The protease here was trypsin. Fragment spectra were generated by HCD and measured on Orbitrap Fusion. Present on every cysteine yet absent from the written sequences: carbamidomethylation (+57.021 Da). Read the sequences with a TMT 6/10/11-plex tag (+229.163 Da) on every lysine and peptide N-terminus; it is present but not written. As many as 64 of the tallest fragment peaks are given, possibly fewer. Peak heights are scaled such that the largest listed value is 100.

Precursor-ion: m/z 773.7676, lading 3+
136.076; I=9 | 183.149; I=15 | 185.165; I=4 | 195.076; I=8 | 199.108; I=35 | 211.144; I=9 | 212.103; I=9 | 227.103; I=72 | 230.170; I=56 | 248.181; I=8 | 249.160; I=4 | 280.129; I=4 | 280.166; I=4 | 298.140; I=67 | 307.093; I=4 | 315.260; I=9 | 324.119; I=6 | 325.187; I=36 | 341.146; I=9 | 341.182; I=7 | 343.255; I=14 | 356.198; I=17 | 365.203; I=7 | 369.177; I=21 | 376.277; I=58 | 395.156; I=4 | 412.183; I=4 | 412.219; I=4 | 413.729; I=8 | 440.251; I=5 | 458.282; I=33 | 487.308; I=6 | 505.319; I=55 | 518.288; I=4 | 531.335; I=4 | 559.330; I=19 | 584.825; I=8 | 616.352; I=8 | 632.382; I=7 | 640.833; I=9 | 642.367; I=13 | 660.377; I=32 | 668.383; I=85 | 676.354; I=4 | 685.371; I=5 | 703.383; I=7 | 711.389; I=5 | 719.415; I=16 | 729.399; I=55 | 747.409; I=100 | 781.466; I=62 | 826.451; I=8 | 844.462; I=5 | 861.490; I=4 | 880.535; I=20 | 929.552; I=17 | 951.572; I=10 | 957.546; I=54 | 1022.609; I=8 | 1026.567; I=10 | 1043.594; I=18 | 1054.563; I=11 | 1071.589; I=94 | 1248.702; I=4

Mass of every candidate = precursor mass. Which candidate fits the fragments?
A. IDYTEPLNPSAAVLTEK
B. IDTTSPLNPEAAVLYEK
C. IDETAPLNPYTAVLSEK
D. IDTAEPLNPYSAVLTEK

The answer is IDTTSPLNPEAAVLYEK, option B.

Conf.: high, 99%
Explained peaks: 136.08 (immonium Y), 183.15 (internal-PL-CO), 199.11 (internal-PE-CO), 211.14 (internal-PL), 212.10 (internal-NP), 227.10 (internal-PE), 230.17 (intact tag), 280.13 (internal-PEA-H2O), 298.14 (internal-PEA), 315.26 (a1), 325.19 (internal-PLN), 341.15 (internal-NPE), 343.26 (b1), 369.18 (internal-PEAA), 376.28 (y1), 412.18 (internal-NPEA), 412.22 (internal-SPLN), 458.28 (b2), 487.31 (y2-H2O), 505.32 (y2), 531.34 (a3), 559.33 (b3), 632.38 (a4), 642.37 (b4-H2O), 660.38 (b4), 668.38 (y3), 719.42 (a5), 729.40 (b5-H2O), 747.41 (b5), 781.47 (y4), 826.45 (b6-H2O), 844.46 (b6), 880.54 (y5), 929.55 (a7), 951.57 (y6), 957.55 (b7), 1022.61 (y7), 1043.59 (a8), 1054.56 (b8-NH3), 1071.59 (b8), 1248.70 (y9)